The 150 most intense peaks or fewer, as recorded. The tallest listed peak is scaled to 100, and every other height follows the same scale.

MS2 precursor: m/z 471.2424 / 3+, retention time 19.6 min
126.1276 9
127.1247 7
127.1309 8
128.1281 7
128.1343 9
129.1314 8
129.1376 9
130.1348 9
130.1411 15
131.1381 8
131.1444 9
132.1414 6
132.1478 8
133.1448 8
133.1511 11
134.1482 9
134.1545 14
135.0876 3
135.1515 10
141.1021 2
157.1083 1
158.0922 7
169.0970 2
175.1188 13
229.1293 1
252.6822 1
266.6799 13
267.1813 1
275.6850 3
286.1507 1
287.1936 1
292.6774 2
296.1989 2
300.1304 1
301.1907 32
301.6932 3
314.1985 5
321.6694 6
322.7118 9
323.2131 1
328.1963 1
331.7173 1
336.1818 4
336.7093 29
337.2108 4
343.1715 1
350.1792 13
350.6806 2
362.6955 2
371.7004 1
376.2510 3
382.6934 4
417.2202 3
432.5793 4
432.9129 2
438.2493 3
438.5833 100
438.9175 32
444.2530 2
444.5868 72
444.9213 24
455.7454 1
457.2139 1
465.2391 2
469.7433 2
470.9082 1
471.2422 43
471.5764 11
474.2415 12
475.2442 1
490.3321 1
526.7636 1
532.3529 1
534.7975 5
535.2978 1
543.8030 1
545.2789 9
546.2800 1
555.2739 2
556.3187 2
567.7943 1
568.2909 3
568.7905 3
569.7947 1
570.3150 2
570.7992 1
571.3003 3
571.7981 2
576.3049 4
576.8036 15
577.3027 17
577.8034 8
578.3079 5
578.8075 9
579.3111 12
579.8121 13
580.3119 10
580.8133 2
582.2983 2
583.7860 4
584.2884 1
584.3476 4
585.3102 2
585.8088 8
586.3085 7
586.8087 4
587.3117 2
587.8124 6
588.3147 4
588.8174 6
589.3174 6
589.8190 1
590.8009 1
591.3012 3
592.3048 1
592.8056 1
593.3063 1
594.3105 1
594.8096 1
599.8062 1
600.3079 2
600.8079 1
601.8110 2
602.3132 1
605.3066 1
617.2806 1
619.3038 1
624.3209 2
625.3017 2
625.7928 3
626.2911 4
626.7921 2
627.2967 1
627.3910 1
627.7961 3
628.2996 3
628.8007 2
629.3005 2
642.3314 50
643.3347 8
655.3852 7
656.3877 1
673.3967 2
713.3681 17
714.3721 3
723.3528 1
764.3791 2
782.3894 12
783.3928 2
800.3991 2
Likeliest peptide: (tmtpro)-ARS(ph)APAGGGGAR
Posterior probability: 0.99
Formula: C48[13C]7H96N19[15N]2O20P
Monoisotopic mass: 1410.7054 Da
Precursor mass error: +0.0 ppm
From protein: Protein phosphatase 1 regulatory subunit 3E (PPP1R3E, Q9H7J1)
Position in protein: 64-75
Taxon: Homo sapiens
Identified fragments:
* 126.1276 = reporter ion
* 127.1247 = reporter ion
* 127.1309 = reporter ion
* 128.1281 = reporter ion
* 128.1343 = reporter ion
* 129.1314 = reporter ion
* 129.1376 = reporter ion
* 130.1348 = reporter ion
* 130.1411 = reporter ion
* 131.1381 = reporter ion
* 131.1444 = reporter ion
* 132.1414 = reporter ion
* 132.1478 = reporter ion
* 133.1448 = reporter ion
* 133.1511 = reporter ion
* 134.1482 = reporter ion
* 134.1545 = reporter ion
* 135.1515 = reporter ion
* 141.1021 = int(AP-CO)
* 157.1083 = y1-H2O
* 158.0922 = y1-NH3
* 169.0970 = int(AP)
* 175.1188 = y1
* 229.1293 = y2-NH3
* 266.6799 = b2^2+
* 267.1813 = b2^2+ M+1
* 286.1507 = y3-NH3
* 301.1907 = b3-H3PO4^2+
* 301.6932 = b3-H3PO4^2+ M+1
* 321.6694 = y8^2+
* 336.7093 = b4-H3PO4^2+
* 337.2108 = b4-H3PO4^2+ M+1
* 343.1715 = y4-NH3
* 350.1792 = b3^2+
* 350.6806 = b3^2+ M+1
* 376.2510 = b1
* 417.2202 = y5
* 438.5833 = precursor-H3PO4^3+
* 438.9175 = precursor-H3PO4^3+ M+1
* 457.2139 = y6-NH3
* 465.2391 = precursor-H2O^3+
* 471.2422 = precursor^3+
* 471.5764 = precursor^3+ M+1
* 474.2415 = y6
* 475.2442 = y6 M+1
* 526.7636 = b8^2+
* 532.3529 = b2
* 534.7975 = b10-H3PO4^2+
* 535.2978 = b10-H3PO4^2+ M+1
* 545.2789 = y7
* 546.2800 = y7 M+1
* 555.2739 = b9^2+
* 570.3150 = b11-H3PO4^2+
* 583.7860 = b10^2+
* 584.2884 = b10^2+ M+1
* 619.3038 = b11^2+
* 625.3017 = y8-NH3
* 642.3314 = y8
* 643.3347 = y8 M+1
* 713.3681 = y9
* 714.3721 = y9 M+1
* 782.3894 = y10-H3PO4
* 783.3928 = y10-H3PO4 M+1

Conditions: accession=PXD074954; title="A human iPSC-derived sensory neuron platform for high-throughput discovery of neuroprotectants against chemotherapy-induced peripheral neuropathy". In terms of species, the sample is from Homo sapiens. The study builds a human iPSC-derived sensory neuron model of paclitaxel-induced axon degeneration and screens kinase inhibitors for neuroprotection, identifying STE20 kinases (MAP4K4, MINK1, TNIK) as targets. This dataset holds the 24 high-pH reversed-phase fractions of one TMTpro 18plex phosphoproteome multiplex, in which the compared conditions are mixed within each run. The sample: run type: fraction series; extract: Fe-NTA phosphopeptide enrichment; fraction: 21. Proteolysis was carried out with trypsin. Which instrument and fragmentation? Orbitrap Ascend and HCD.